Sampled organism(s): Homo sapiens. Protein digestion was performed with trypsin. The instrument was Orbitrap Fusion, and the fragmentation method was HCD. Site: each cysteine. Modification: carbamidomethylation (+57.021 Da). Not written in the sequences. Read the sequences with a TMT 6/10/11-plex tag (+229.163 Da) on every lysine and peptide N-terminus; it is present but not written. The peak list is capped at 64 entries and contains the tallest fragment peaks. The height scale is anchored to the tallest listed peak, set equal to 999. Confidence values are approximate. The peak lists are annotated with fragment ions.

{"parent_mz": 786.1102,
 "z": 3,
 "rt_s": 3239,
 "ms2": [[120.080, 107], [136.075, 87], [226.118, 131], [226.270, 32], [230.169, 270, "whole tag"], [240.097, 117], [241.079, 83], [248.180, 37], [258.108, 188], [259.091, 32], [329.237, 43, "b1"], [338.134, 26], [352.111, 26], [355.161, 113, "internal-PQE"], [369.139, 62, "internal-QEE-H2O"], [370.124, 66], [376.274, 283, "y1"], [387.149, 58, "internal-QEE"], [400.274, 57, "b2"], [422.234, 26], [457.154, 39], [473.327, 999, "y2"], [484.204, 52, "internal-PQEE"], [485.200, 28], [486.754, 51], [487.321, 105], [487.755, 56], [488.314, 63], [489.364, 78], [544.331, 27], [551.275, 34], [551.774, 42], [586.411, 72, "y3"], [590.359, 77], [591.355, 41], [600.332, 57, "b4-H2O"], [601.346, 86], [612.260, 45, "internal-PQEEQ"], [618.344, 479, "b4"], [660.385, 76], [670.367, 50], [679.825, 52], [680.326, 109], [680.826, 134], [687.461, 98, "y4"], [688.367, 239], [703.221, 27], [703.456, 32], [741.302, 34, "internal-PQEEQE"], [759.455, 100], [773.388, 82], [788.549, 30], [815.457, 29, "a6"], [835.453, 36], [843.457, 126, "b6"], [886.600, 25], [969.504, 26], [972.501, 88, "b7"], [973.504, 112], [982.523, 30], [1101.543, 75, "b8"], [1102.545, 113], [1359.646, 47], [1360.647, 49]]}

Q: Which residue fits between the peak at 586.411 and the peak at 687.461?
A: A residue mass of 101.048, that of threonine (T), matches the observed gap of 101.050.

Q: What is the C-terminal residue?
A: It is lysine (K).

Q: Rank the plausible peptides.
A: VASMPQEEQELVVTIPK
Probability: 0.99

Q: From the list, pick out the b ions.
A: b1, b2, b4, b6, b7 and b8.

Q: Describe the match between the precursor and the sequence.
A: The error is -1.6 ppm relative to the theoretical m/z of 786.1115.